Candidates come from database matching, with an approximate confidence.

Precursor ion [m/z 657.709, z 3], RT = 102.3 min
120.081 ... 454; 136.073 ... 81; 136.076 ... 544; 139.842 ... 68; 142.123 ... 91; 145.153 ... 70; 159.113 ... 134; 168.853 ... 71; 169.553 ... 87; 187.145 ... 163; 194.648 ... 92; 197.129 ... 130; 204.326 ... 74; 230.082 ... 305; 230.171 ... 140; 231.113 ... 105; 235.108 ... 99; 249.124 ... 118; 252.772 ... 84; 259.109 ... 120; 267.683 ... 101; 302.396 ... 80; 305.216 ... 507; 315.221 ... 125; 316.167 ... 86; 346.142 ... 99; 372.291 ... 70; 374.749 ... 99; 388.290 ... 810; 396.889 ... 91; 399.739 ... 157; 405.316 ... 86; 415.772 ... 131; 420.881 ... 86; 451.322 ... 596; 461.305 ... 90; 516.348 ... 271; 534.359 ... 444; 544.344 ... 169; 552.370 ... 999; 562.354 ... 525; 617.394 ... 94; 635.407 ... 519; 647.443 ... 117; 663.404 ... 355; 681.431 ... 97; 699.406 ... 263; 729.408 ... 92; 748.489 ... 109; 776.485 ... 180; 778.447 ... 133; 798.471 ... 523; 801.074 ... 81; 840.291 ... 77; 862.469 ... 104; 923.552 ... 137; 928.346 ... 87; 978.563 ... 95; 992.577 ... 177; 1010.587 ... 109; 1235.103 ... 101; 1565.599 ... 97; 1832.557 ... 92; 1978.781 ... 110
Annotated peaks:
y1: 451.322
y2: 552.370
y3: 699.406
y4: 862.469
b3: 647.443
b4: 776.485
b5: 923.552
b6: 1010.587
y2-H2O: 534.359
y2-H2O++: 267.683
y3-CH4SO: 635.407
y4-CH4SO: 798.471
b2-H2O: 197.129
b3-H2O++: 315.221
b6-H2O: 992.577
a2: 187.145
a4: 748.489
internal-TK[TMTpro]E: 663.404
F immonium: 120.081
Y immonium: 136.076
tag ion: 305.216
Peptide: LTK[TMTpro]EFSVYM[Oxidation]TK[TMTpro] (prob. 0.99)
Formula: C78[13C]14H149N15[15N]4O25S
Protein match: Aspartate aminotransferase, mitochondrial (Got2, P05202)
Measured neutral mass: 1970.105 Da

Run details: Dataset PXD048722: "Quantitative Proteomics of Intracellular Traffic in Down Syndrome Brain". Species: Mus musculus. Experimental condition: strain: Ts65Dn x B6C3F1 offspring; material: cerebral cortex synaptic fraction; extract: Triton-insoluble synaptic fraction. Digestion of the proteins employed trypsin. Measurements were performed with Orbitrap Fusion as the instrument.